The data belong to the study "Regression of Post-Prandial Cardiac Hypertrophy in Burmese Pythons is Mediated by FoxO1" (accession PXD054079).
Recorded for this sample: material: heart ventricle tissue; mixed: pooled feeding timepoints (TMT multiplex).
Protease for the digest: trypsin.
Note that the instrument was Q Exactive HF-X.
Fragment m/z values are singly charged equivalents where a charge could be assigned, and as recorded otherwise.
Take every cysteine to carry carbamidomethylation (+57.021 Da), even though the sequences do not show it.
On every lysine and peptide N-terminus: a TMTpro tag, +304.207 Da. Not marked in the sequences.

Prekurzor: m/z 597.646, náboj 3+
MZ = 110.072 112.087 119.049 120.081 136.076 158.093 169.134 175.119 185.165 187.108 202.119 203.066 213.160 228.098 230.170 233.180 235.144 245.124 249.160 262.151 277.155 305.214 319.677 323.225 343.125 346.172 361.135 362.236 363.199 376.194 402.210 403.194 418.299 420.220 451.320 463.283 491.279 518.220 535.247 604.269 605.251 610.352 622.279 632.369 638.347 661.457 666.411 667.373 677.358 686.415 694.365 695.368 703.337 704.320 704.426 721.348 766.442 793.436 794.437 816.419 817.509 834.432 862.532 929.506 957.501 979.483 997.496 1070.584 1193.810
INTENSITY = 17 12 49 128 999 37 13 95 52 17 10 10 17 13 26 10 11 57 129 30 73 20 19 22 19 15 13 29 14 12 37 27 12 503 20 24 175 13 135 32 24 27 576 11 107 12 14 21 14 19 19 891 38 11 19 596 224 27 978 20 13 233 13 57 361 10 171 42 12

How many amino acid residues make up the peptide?
Peptide length = 14 residues.

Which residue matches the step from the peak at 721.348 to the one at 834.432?
Gap of 113.084 observed, consistent with residue mass 113.084 for leucine or isoleucine (L/I).

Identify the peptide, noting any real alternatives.
GEFGVYLVSDGTSR - 99%

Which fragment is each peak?
112.087,immonium R-NH3
120.081,immonium F
136.076,immonium Y
158.093,y1-NH3
175.119,y1
185.165,int(LV-CO)
187.108,int(VS)
203.066,int(SD)
213.160,int(LV)
245.124,y2-NH3
249.160,int(YL-CO)
262.151,y2
277.155,int(YL)
305.214,cleaved tag
346.172,y3-NH3
361.135,int(SDGT)
362.236,b1
363.199,y3
402.210,y4-H2O
403.194,y4-NH3
420.220,y4
463.283,a2
491.279,b2
518.220,y5-NH3
535.247,y5
604.269,y6-H2O
605.251,y6-NH3
610.352,a3
622.279,y6
638.347,b3
667.373,a4
677.358,b4-H2O
695.368,b4
703.337,y7-H2O
704.320,y7-NH3
721.348,y7
766.442,a5
794.437,b5
816.419,y8-H2O
834.432,y8
929.506,a6
957.501,b6
979.483,y9-H2O
997.496,y9
1070.584,b7

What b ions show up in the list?
b1, b2, b3, b4, b5, b6 and b7.

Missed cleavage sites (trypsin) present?
Zero.

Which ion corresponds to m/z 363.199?
The peak at m/z 363.199 is the ion y3, which here means the last 3 residues (TSR), charge 1+.

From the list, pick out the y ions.
y1, y2, y3, y4, y5, y6, y7, y8 and y9.